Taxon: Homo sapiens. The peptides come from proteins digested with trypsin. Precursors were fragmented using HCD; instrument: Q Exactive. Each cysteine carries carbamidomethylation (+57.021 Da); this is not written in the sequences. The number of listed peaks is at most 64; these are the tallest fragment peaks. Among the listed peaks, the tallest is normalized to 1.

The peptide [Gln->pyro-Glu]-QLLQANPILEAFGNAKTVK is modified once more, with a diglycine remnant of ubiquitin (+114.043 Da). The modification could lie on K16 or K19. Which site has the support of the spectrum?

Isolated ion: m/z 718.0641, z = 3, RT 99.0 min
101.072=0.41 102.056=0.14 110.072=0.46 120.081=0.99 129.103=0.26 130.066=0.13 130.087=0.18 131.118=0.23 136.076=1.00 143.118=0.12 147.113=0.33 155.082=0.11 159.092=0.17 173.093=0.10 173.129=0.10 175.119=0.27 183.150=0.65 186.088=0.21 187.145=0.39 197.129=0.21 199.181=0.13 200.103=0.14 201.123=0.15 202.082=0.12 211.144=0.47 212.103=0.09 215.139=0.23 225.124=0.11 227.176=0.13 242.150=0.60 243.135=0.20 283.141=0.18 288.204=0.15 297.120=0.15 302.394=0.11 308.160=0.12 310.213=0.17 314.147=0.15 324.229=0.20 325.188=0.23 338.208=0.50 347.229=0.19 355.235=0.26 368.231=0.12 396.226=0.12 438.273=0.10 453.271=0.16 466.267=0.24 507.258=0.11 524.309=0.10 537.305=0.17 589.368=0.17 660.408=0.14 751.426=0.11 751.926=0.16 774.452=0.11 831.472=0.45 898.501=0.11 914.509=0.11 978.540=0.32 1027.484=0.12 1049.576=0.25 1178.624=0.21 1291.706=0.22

The site turns out to be K16: [Gln->pyro-Glu]-QLLQANPILEAFGNAK[GG]TVK. y1+ at 147.113 and y3+ at 347.229 can be explained by K16 but not by K19.

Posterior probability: 0.99
Fragment ions:
mz,ion
147.113,y1+
347.229,y3+
589.368,y4+
660.408,y5+
774.452,y6+
831.472,y7+
978.540,y8+
1049.576,y9+
1178.624,y10+
1291.706,y11+
751.426,y13++
225.124,b2+
338.208,b3+
466.267,b4+
537.305,b5+
129.103,y1-H2O+
130.087,y1-NH3+
197.129,a2+
310.213,a3+
438.273,a4+
283.141,int. ANP
314.147,int. QAN
324.229,int. PIL
325.188,int. NPI
355.235,int. LLQ
396.226,int. ANPI
453.271,int. PILE
524.309,int. PILEA
101.072,Q immonium
102.056,E immonium
120.081,F immonium
751.926,y13++ iso1